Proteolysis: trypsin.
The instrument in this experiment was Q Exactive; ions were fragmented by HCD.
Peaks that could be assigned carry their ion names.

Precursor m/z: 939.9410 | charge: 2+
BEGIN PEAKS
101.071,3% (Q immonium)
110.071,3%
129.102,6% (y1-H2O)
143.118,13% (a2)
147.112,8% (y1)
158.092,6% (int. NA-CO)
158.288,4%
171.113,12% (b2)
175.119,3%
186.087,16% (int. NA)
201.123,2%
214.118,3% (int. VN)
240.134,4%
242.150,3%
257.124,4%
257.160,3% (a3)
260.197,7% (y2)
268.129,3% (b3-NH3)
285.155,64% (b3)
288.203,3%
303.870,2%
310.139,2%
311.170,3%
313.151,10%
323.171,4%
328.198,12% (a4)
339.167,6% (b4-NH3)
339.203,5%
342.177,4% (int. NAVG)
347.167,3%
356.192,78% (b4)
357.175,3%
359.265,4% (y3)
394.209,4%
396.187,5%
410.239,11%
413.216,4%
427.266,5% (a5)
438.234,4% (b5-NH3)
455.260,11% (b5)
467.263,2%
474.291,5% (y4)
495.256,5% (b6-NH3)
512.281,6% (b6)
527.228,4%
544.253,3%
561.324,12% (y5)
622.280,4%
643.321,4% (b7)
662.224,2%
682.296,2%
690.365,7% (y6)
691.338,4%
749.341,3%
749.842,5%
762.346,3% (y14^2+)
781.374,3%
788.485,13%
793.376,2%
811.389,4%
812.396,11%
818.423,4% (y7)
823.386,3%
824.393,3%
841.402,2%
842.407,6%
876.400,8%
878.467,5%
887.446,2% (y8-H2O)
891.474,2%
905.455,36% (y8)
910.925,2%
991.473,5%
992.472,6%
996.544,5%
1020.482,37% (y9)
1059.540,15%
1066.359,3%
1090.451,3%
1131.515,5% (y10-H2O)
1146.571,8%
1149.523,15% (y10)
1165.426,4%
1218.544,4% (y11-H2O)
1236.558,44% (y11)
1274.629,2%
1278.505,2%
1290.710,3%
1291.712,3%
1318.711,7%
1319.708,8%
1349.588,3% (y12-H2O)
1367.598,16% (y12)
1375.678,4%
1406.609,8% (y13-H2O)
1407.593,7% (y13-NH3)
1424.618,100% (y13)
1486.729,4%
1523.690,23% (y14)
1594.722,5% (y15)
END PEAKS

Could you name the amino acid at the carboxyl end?
K (lysine).

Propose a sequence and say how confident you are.
AVNAVGMSEN(deam)SQESDVIK (0.99)

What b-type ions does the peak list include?
b2, b3, b4, b5, b6 and b7.